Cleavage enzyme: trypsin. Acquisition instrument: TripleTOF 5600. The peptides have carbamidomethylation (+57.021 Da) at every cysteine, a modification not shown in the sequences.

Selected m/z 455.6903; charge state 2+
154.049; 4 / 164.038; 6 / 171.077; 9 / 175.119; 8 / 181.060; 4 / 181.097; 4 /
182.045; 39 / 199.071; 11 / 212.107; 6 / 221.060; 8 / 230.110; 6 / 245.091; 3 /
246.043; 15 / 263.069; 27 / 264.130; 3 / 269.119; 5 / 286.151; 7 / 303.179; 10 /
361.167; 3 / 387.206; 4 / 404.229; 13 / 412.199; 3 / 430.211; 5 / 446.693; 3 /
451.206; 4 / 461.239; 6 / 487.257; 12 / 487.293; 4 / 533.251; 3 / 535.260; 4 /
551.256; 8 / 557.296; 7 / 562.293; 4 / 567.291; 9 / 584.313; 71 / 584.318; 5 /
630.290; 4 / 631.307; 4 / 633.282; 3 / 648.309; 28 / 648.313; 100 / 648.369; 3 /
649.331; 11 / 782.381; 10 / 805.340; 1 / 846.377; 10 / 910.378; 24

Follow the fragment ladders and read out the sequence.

The neutral mass calculated from the precursor m/z 455.6903 and charge 2+ is 909.366 Da.

The y series goes from the C-terminus, and its starting value is water plus a proton (19.018):
y1 175.119: +156.101 = R
y2 303.179: +128.060 = Q
y3 404.229: +101.050 = T
y4 551.256: +147.027 = M(+15.99)
y5 648.313: +97.057 = P
From the end of the y ladder to the whole peptide (MH+): 262.06 = maybe D + M(+15.99); order not shown

Reading, N- to C-terminus: {262.06}PM(ox)TQR (unresolved stretches are given as masses).

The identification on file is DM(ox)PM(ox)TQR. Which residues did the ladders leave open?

- DM(ox): calculated 262.062, observed 262.06
The whole peptide comes to 909.368 Da, against 909.366 measured.

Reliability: 99%
Labelled peaks:
* 175.119 = y1
* 199.071 = b2-CH4SO
* 263.069 = b2
* 286.151 = y2-NH3
* 303.179 = y2
* 387.206 = y3-NH3
* 404.229 = y3
* 446.693 = prec-H2O++
* 533.251 = y4-H2O
* 551.256 = y4
* 584.313 = y5-CH4SO
* 648.313 = y5
* 910.378 = prec